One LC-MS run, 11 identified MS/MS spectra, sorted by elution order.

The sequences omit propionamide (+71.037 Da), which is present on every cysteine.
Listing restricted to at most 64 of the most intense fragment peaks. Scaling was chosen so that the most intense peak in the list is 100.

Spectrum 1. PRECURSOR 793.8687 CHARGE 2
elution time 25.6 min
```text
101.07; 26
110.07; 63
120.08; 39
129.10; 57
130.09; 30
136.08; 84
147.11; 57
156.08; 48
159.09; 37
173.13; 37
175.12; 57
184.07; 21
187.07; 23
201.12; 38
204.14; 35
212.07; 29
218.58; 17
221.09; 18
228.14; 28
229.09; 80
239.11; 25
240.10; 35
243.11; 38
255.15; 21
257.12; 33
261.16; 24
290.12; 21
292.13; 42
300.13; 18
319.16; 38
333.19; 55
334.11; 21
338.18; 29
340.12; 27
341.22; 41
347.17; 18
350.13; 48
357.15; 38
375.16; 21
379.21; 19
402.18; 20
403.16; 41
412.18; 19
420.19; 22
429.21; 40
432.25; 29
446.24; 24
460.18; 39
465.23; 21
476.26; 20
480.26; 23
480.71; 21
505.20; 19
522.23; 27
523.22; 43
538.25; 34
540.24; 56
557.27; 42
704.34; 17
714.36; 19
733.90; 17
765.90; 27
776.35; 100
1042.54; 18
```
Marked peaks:
147.11 → y1 +K
333.19 → y2 +W
480.26 → y3 +F
714.36 → y5 +SF
229.09 → b2 +NN
357.15 → b4 +AG
480.71 → b10++
129.10 → y1-H2O
130.09 → y1-NH3
212.07 → b2-NH3
340.12 → b4-NH3
243.11 → int NAG
110.07 → imm H
120.08 → imm F
159.09 → imm W
Peptide matches: {"NNAGGHANHSFFWK": "99%"}
Mods: none | Chemical formula: C72H95N23O19 | Share of listed intensity explained: 28% | Neutral mass: 1585.723 Da

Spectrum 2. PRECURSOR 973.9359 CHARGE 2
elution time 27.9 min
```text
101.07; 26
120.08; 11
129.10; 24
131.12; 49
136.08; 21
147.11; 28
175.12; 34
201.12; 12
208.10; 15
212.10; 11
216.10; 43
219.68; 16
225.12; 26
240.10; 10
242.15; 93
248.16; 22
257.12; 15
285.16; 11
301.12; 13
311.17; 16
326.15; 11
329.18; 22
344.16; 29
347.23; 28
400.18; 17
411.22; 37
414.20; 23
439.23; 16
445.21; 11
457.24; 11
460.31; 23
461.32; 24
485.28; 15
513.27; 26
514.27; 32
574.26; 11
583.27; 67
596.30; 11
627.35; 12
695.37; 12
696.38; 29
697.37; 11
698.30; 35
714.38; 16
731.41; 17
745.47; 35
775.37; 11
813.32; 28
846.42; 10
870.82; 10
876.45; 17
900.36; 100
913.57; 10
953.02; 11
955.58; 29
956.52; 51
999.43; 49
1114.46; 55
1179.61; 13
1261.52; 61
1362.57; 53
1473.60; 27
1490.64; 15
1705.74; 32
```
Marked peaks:
147.11 → y1 +K
248.16 → y2 +T
411.22 → y3 +Y
583.27 → y5 +GD
698.30 → y6 +D
813.32 → y7 +D
900.36 → y8 +S
999.43 → y9 +V
1114.46 → y10 +D
1261.52 → y11 +F
1362.57 → y12 +T
1490.64 → y13 +Q
1705.74 → y15 +SQ
242.15 → b2 +LQ
329.18 → b3 +S
457.24 → b4 +Q
129.10 → y1-H2O
1473.60 → y13-NH3
225.12 → b2-NH3
311.17 → b3-H2O
439.23 → b4-H2O
216.10 → int QS
257.12 → int QQ
326.15 → int QSQ-H2O
344.16 → int QSQ
445.21 → int SQQT
101.07 → imm Q
120.08 → imm F
136.08 → imm Y
Peptide matches: {"LQSQQTFDVSDDGDYTK": "99%"}
Mods: none | Chemical formula: C82H123N21O34 | Share of listed intensity explained: 59% | Neutral mass: 1945.857 Da

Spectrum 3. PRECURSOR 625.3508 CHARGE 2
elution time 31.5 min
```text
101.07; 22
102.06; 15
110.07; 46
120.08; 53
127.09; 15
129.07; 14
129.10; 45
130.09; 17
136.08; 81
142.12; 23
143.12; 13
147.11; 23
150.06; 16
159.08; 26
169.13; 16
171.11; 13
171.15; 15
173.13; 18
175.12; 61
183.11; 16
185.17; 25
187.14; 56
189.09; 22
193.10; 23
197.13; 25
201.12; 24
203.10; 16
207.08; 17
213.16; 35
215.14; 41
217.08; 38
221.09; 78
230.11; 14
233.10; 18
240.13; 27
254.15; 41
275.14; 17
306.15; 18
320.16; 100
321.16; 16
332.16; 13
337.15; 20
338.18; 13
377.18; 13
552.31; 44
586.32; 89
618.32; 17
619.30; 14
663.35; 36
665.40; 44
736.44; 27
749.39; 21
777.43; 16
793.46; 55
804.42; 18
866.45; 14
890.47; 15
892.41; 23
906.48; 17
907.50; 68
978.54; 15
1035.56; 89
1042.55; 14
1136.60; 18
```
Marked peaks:
175.12 → y1 +R
338.18 → y2 +Y
552.31 → y4 +TL
665.40 → y5 +L
736.44 → y6 +A
793.46 → y7 +G
907.50 → y8 +N
978.54 → y9 +A
1035.56 → y10 +G
1136.60 → y11 +T
215.14 → b2 +LT
321.16 → y2-NH3
890.47 → y8-NH3
197.13 → b2-H2O
254.15 → b3-H2O
187.14 → a2
230.11 → int TGA
136.08 → imm Y
Peptide matches: {"LTGANGALTLYR": "99%"}
Mods: none | Chemical formula: C55H92N16O17 | Share of listed intensity explained: 38% | Neutral mass: 1248.687 Da

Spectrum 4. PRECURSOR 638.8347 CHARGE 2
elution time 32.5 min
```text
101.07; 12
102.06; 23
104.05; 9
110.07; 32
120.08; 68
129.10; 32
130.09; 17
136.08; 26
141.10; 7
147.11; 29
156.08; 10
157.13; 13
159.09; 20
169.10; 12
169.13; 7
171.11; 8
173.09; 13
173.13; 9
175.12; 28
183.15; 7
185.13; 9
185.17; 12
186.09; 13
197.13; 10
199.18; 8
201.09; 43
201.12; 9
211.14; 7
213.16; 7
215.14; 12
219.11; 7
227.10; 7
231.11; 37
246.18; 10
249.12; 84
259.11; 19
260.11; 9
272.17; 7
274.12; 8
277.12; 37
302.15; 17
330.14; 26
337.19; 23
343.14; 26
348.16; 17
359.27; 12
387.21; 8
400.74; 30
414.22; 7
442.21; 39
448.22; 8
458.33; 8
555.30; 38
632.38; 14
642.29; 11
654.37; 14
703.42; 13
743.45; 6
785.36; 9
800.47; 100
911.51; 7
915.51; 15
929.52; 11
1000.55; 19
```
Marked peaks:
147.11 → y1 +K
246.18 → y2 +V
359.27 → y3 +I
458.33 → y4 +V
632.38 → y5 +C
703.42 → y6 +A
800.47 → y7 +P
400.74 → y7++
929.52 → y8 +E
1000.55 → y9 +A
277.12 → b2 +EF
348.16 → b3 +A
129.10 → y1-H2O
130.09 → y1-NH3
911.51 → y8-H2O
259.11 → b2-H2O
330.14 → b3-H2O
102.06 → a1
249.12 → a2
141.10 → int PA-CO
169.10 → int PA
173.09 → int AE-CO
185.17 → int VI-CO
201.09 → int AE
213.16 → int VI
219.11 → int FA
274.12 → int CV
343.14 → int PAC
387.21 → int CVI
442.21 → int PACV
555.30 → int PACVI
654.37 → int PACVIV
120.08 → imm F
Peptide matches: {"EFAEPACVIVK": "99%"}
Mods: only the fixed ones | Chemical formula: C58H93N13O17S | Share of listed intensity explained: 67% | Neutral mass: 1275.655 Da

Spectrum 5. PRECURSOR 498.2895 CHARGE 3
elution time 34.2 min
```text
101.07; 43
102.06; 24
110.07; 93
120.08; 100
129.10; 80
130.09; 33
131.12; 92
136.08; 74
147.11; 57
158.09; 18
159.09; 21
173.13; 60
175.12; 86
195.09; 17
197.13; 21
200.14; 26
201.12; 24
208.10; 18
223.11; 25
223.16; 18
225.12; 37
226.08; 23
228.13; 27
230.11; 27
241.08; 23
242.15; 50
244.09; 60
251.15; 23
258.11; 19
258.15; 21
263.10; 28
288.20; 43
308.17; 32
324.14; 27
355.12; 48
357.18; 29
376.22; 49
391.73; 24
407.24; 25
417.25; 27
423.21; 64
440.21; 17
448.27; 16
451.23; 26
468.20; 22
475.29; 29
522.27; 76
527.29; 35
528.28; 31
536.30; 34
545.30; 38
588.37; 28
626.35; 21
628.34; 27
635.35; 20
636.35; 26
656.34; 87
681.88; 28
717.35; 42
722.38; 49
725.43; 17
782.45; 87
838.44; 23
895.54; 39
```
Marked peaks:
147.11 → y1 +K
376.22 → y3 +TQ
475.29 → y4 +V
588.37 → y5 +L
725.43 → y6 +H
782.45 → y7 +G
391.73 → y7++
895.54 → y8 +I
448.27 → y8++
626.35 → y11++ +ENL
242.15 → b2 +LQ
129.10 → y1-H2O
130.09 → y1-NH3
258.15 → y2-NH3
681.88 → y12-NH3++
225.12 → b2-NH3
468.20 → b4-NH3
308.17 → int IGH
357.18 → int ENL
407.24 → int GHLV
101.07 → imm Q
102.06 → imm E
110.07 → imm H
Peptide matches: {"LQENLIGHLVTQK": "99%"}
Mods: none | Chemical formula: C66H113N19O20 | Share of listed intensity explained: 36% | Neutral mass: 1491.847 Da
Probable second peptide in the scan: VWHILQGDQELR (3+, m/z 498.60): y1 175.12, y2 288.20, y3 417.25, b3 423.21, b4 536.30, y4 545.30, y6 717.35

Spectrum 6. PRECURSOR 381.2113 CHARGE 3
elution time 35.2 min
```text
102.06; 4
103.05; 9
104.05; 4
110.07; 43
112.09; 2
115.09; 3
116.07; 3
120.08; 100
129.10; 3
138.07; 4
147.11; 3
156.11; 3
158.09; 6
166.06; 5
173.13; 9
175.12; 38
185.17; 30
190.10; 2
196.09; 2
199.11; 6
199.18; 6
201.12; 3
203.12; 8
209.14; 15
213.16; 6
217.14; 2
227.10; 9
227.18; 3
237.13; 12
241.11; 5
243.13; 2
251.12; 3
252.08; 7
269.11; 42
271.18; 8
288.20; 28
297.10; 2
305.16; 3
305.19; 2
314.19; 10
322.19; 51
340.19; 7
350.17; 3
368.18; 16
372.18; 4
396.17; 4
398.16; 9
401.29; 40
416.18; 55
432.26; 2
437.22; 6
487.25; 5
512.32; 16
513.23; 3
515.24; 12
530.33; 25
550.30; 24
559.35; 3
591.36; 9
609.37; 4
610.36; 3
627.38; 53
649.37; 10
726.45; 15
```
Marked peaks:
175.12 → y1 +R
288.20 → y2 +I
401.29 → y3 +L
530.33 → y4 +E
627.38 → y5 +P
314.19 → y5++
726.45 → y6 +V
432.26 → y7++ +H
416.18 → b3 +FMH
515.24 → b4 +V
158.09 → y1-NH3
271.18 → y2-NH3
512.32 → y4-H2O
609.37 → y5-H2O
610.36 → y5-NH3
305.19 → y5-H2O++
398.16 → b3-H2O
251.12 → a2
487.25 → a4
199.11 → int PE-CO
199.18 → int LI-CO
209.14 → int HV-CO
227.10 → int PE
227.18 → int LI
237.13 → int HV
241.11 → int MH-CO
243.13 → int EL
269.11 → int MH
340.19 → int PEL
368.18 → int MHV
102.06 → imm E
104.05 → imm M
110.07 → imm H
112.09 → imm R-NH3
120.08 → imm F
Peptide matches: {"FMHVPELIR": "99%"}
Mods: none | Chemical formula: C53H84N14O12S | Share of listed intensity explained: 73% | Neutral mass: 1140.612 Da

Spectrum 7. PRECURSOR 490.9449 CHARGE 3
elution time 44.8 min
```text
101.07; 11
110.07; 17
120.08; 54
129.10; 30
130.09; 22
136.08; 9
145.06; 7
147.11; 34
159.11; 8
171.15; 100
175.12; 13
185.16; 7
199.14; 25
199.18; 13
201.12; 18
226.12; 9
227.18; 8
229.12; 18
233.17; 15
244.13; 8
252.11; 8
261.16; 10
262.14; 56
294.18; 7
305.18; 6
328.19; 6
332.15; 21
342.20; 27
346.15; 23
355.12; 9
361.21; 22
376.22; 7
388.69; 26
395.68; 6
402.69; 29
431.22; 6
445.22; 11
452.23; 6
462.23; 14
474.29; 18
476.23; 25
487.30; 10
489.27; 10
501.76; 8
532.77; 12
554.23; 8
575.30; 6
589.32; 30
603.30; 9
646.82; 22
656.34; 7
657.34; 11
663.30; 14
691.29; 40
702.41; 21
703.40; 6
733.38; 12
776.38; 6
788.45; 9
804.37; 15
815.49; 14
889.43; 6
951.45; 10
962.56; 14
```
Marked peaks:
147.11 → y1 +K
305.18 → y3 +AS
376.22 → y4 +A
733.38 → y7 +EEV
199.14 → b2 +VV
129.10 → y1-H2O
130.09 → y1-NH3
171.15 → a2
Peptide matches: {"VVGGAAGLIEEVAASK": "90%"}
Mods: none | Chemical formula: C64H111N17O22 | Share of listed intensity explained: 22% | Neutral mass: 1469.813 Da
Probable second peptide in the scan: VVSGGTHNHLFLLDLVDK (4+, m/z 491.77): y2 262.14, y3 361.21, y4 474.29, y5 589.32, y6 702.41, y7 815.49, b9 889.43, y8 962.56

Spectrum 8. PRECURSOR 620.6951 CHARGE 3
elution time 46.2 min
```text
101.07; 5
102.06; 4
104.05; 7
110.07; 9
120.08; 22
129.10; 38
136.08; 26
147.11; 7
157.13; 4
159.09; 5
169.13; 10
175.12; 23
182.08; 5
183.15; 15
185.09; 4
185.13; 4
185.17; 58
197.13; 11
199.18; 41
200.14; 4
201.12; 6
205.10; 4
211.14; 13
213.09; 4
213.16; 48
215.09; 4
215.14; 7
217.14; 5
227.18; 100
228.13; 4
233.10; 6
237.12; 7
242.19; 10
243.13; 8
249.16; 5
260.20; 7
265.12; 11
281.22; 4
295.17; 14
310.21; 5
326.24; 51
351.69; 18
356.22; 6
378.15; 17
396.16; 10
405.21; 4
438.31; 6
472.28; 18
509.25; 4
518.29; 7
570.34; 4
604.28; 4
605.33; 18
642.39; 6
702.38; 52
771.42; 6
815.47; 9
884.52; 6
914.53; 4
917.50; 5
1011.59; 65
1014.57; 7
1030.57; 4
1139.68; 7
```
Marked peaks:
175.12 → y1 +R
405.21 → y3 +TE
518.29 → y4 +L
605.33 → y5 +S
702.38 → y6 +P
351.69 → y6++
815.47 → y7 +L
914.53 → y8 +V
1011.59 → y9 +P
1139.68 → y10 +K
570.34 → y10++
213.16 → b2 +VL
185.17 → a2
310.21 → int PVL
378.15 → int MTY-H2O
396.16 → int MTY
438.31 → int LKPV
509.25 → int LMTY
102.06 → imm E
104.05 → imm M
136.08 → imm Y
Peptide matches: {"VLMTYLKPVLPSLTER": "99%"}
Mods: none | Chemical formula: C86H146N20O23S | Share of listed intensity explained: 43% | Neutral mass: 1859.063 Da
Probable second peptide in the scan: ILEIEGLPDLK (2+, m/z 620.37): y1 147.11, b2 227.18, y2 260.20, b3 356.22, y4 472.28, y6 642.39, y7 771.42

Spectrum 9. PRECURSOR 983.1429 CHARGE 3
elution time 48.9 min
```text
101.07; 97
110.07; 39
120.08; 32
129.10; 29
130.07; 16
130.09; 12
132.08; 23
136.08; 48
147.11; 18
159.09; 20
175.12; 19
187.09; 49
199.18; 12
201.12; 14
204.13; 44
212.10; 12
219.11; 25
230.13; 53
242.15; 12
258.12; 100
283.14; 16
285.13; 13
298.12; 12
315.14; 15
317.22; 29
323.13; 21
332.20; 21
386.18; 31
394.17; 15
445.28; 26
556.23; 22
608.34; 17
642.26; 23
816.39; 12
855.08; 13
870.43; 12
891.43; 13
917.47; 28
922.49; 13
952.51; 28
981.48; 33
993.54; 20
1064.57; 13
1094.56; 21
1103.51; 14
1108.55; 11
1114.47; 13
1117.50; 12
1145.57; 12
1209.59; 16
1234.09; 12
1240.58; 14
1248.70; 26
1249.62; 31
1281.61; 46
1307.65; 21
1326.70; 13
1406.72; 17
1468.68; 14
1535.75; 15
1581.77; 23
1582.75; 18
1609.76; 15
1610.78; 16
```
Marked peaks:
147.11 → y1 +K
204.13 → y2 +G
317.22 → y3 +I
445.28 → y5 +GA
608.34 → y6 +Y
981.48 → y9 +PM[Oxidation]E
1094.56 → y10 +L
1209.59 → y11 +D
1281.61 → y25++
258.12 → b2 +AW
386.18 → b3 +Q
129.10 → y1-H2O
130.09 → y1-NH3
917.47 → y9-CH4SO
1249.62 → y25-CH4SO++
230.13 → a2
212.10 → int PGG
242.15 → int GAI
283.14 → int QPG
101.07 → imm Q
110.07 → imm H
120.08 → imm F
136.08 → imm Y
159.09 → imm W
Peptide matches: {"AWQPGGAGTDFLTADHLDLPM[Oxidation]EYGAIGK": "90%"}
Mods: oxidation on M21 | Chemical formula: C132H195N33O42S | Share of listed intensity explained: 54% | Neutral mass: 2946.407 Da

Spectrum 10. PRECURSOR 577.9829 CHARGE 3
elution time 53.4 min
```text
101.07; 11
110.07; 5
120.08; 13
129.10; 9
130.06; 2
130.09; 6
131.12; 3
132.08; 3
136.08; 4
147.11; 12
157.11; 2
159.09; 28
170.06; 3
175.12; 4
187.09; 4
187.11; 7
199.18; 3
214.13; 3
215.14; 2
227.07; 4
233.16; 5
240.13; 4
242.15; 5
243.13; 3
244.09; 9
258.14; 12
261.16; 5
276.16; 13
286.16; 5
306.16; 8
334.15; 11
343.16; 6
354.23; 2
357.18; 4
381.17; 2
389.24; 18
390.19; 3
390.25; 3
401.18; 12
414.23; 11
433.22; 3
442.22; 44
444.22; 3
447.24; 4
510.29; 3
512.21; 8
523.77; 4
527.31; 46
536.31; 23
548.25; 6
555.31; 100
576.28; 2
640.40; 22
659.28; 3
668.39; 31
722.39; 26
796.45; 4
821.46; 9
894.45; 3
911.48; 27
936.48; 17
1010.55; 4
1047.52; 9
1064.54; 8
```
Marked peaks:
147.11 → y1 +K
276.16 → y2 +E
389.24 → y3 +L
536.31 → y4 +F
722.39 → y5 +W
821.46 → y6 +V
936.48 → y7 +D
1064.54 → y8 +Q
214.13 → b2 +RG
442.22 → b4 +PM
555.31 → b5 +L
668.39 → b6 +L
796.45 → b7 +Q
911.48 → b8 +D
1010.55 → b9 +V
129.10 → y1-H2O
130.09 → y1-NH3
258.14 → y2-H2O
1047.52 → y8-NH3
523.77 → y8-H2O++
894.45 → b8-NH3
447.24 → b8-H2O++
414.23 → a4
527.31 → a5
640.40 → a6
215.14 → int LE-CO
233.16 → int FL-CO
242.15 → int LQ
243.13 → int LE
244.09 → int QD
261.16 → int FL
286.16 → int VW
306.16 → int WF-CO
334.15 → int WF
343.16 → int QDV
357.18 → int LQD
401.18 → int DVW
433.22 → int VWF
548.25 → int DVWF
576.28 → int WFLE
101.07 → imm Q
120.08 → imm F
159.09 → imm W
Peptide matches: {"RGPMLLQDVWFLEK": "99%"}
Mods: none | Chemical formula: C81H126N20O20S | Share of listed intensity explained: 89% | Neutral mass: 1730.927 Da

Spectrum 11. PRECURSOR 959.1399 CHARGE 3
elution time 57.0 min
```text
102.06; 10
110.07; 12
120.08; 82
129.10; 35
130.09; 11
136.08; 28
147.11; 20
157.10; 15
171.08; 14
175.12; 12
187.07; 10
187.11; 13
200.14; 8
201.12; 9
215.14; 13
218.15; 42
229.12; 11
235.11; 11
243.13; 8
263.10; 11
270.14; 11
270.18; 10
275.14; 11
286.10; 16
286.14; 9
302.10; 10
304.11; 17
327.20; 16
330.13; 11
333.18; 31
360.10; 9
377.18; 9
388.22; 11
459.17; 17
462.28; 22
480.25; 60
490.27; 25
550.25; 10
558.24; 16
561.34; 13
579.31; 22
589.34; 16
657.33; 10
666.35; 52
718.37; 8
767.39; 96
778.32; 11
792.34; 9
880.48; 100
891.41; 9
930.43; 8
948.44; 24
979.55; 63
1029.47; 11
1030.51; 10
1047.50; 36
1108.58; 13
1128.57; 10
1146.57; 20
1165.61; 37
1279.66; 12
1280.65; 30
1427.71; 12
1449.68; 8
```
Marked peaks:
147.11 → y1 +K
218.15 → y2 +A
333.18 → y3 +D
480.25 → y4 +F
579.31 → y5 +V
666.35 → y6 +S
767.39 → y7 +T
880.48 → y8 +L
979.55 → y9 +V
1165.61 → y11 +GE
1279.66 → y12 +N
157.10 → b2 +GV
270.18 → b3 +L
327.20 → b4 +G
490.27 → b5 +Y
589.34 → b6 +V
718.37 → b7 +E
948.44 → b9 +DD
1047.50 → b10 +V
1146.57 → b11 +V
1449.68 → b14 +STD
130.09 → y1-NH3
200.14 → y2-H2O
201.12 → y2-NH3
930.43 → b9-H2O
129.10 → a2
561.34 → a6
187.07 → int GE
187.11 → int VS
215.14 → int LT
229.12 → int VE
235.11 → int DF-CO
263.10 → int DF
286.10 → int STD-H2O
286.14 → int GEV
304.11 → int STD
330.13 → int DDV
360.10 → int EDD
459.17 → int VEDD
102.06 → imm E
120.08 → imm F
136.08 → imm Y
Peptide matches: {"GVLGYVEDDVVSTDFNGEVLTSVFDAK": "99%"}
Mods: none | Chemical formula: C128H195N29O46 | Share of listed intensity explained: 80% | Neutral mass: 2874.398 Da

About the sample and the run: The protease here was trypsin. Mass spectrometer: Q Exactive.